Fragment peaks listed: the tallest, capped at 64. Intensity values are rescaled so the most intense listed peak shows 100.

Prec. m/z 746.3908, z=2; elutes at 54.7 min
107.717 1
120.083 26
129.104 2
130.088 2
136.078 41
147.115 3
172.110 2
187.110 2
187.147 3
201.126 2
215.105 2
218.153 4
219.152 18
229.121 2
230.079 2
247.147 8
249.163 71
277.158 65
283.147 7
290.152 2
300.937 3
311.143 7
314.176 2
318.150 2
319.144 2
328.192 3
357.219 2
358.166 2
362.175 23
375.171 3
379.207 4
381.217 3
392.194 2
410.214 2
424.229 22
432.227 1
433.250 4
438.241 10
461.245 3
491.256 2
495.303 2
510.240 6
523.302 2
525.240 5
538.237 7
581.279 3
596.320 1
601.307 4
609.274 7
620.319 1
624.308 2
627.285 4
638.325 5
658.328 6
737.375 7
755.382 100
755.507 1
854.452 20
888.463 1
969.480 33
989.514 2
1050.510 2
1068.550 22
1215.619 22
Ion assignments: {"immonium F": 120.083, "y1-H2O": 129.104, "y1-NH3": 130.088, "immonium Y": 136.078, "y1": 147.115, "int(VD-CO)": 187.110, "y2-NH3": 201.126, "int(VD)": 215.105, "y2": 218.153, "int(FV-CO)": 219.152, "int(FV)": 247.147, "a2": 249.163, "b2": 277.158, "int(YF-CO)": 283.147, "int(YF)": 311.143, "int(VDV)": 314.176, "int(PGY)": 318.150, "int(FVD)": 362.175, "int(PGYG)": 375.171, "y3": 381.217, "int(YFV)": 410.214, "b3": 424.229, "y4": 438.241, "int(FVDV)": 461.245, "a4": 495.303, "b4": 523.302, "int(YFVD)": 525.240, "int(PGYGY)": 538.237, "y5": 601.307, "int(PGYGYA)": 609.274, "b5-H2O": 620.319, "b5": 638.325, "y6": 658.328, "y7": 755.382, "y8": 854.452, "y9": 969.480, "y10": 1068.550, "y11": 1215.619}
Match: LYFVDVPGYGYAK (very high, 99%)
Precursor mass error: +15.1 ppm
Share of listed intensity explained: 89%
Backbone bonds with an ion: 11 of 12
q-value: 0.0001
Measured neutral mass: 1490.767 Da
Order not fixed by the main ion series: L1-Y2

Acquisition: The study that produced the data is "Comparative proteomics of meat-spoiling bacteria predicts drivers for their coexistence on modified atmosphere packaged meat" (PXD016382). Recorded for this sample: material: bacterial cells; medium: meat simulation medium; time: exponential growth phase. Proteolytic enzyme: trypsin. MS/MS on Q Exactive HF-X, fragmentation by HCD.